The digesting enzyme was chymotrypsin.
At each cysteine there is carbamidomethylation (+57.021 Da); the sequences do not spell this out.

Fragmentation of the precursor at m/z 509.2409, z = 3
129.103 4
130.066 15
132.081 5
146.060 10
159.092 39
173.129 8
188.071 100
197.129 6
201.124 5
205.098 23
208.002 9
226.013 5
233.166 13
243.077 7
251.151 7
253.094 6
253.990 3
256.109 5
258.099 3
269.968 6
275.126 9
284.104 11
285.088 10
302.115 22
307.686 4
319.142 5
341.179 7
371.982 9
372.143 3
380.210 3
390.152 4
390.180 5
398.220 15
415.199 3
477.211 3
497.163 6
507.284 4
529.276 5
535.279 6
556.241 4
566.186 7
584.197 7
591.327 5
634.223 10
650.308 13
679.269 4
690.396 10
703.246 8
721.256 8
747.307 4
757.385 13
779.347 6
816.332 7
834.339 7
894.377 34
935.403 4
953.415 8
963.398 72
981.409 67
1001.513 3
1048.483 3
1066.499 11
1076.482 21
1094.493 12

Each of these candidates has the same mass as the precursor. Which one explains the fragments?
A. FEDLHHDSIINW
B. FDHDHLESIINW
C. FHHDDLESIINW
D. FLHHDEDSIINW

Option D. b and y ions matched to peaks: 7 for A, 6 for B, 5 for C and 10 for D.

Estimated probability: 99%
Interpreted peaks:
205.098	y1
319.142	y2
398.220	b3
535.279	b4
650.308	b5
779.347	b6
390.180	b6^2
894.377	b7
981.409	b8
1094.493	b9
302.115	y2-NH3
415.199	y3-NH3
556.241	y9-NH3^2
380.210	b3-H2O
963.398	b8-H2O
1076.482	b9-H2O
233.166	a2
507.284	a4
953.415	a8
1066.499	a9
173.129	internal SI-CO
201.124	internal SI
251.151	internal LH
253.094	internal HD
275.126	internal HH
390.152	internal HHD
497.163	internal HDED
159.092	immonium W